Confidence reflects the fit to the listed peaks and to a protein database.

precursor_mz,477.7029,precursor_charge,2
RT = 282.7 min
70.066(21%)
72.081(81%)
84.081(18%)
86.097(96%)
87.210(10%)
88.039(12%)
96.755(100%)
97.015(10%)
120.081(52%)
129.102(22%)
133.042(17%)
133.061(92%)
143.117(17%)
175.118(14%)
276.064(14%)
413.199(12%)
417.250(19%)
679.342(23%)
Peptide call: DC(cam)FDIER - high, 95%
Mods: carbamidomethylation on C2; Formula: C39H59N11O15S; Theoretical neutral mass: 953.3913 Da; Precursor error: -0.0 ppm; Intensity explained: 39%; Order not shown by the fragments: D1-C2, F3-D4, I5-E6
Assignments: imm L/I (86.10), a1 (88.04), imm F (120.08), imm C(cam) (133.04), y1 (175.12), b2 (276.06), y3 (417.25), y5 (679.34)

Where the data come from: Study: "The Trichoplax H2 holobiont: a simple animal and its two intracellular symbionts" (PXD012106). Sample source (organism): Trichoplax sp. H2. Recorded for this sample: material: whole animals. Enzymatic digestion was performed using trypsin. The mass spectrometer used was Q Exactive, with HCD as the fragmentation method.